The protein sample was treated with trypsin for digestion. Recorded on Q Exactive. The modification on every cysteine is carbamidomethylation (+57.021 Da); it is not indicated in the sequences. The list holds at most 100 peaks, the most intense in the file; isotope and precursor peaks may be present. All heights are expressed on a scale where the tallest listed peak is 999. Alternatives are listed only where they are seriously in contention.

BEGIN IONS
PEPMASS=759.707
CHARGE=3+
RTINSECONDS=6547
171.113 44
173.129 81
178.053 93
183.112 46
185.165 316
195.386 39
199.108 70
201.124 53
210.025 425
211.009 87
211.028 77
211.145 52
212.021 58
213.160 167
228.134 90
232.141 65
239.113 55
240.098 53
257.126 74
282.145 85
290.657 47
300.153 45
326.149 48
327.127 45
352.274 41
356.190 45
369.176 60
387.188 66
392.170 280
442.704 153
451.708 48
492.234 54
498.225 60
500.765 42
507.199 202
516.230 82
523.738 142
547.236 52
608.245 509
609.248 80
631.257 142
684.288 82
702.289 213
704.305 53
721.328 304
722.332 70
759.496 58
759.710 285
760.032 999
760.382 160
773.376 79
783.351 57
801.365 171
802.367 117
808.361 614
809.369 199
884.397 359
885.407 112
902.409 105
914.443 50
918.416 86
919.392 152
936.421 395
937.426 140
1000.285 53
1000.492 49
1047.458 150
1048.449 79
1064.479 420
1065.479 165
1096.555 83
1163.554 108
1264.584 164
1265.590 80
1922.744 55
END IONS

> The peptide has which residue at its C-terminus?
R, arginine.

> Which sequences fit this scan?
1) VLPTTSEDAVTVQQSLTDCGR, firm

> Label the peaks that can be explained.
- y2, 232.141
- y3, 392.170
- y4, 507.199
- y5, 608.245
- y6, 721.328
- y7, 808.361
- y8, 936.421
- y9, 1064.479
- y10, 1163.554
- y11, 1264.584
- b2, 213.160
- b9, 914.443
- y6-NH3, 704.305
- y8-H2O, 918.416
- y8-NH3, 919.392
- y9-NH3, 1047.458
- y9-H2O^2, 523.738
- b11-H2O, 1096.555
- a2, 185.165
- parent^3, 759.710
- int. AV, 171.113
- int. VT-CO, 173.129
- int. VT-H2O, 183.112
- int. PT, 199.108
- int. VT, 201.124
- int. LP, 211.145
- int. VQ, 228.134
- int. QQ, 257.126
- int. PTT-H2O, 282.145
- int. PTT, 300.153
- int. VQQ, 356.190
- int. PTTS, 387.188
- int. PTTSE, 516.230
- int. PTTSED, 631.257
- y5+i, 609.248
- y6+i, 722.332
- y7+i, 809.369
- y8+i, 937.426
- y9+i, 1065.479
- y11+i, 1265.590

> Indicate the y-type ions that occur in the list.
y2, y3, y4, y5, y6, y7, y8, y9, y10 and y11.

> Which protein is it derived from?
oxoglutarate dehydrogenase (succinyl-transferring) (C3747_85g203, A0A2V2WJP5, Trypanosoma cruzi), residues 98 to 118 (not unique: other genes encoding it, 3).

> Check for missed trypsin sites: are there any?
There are none.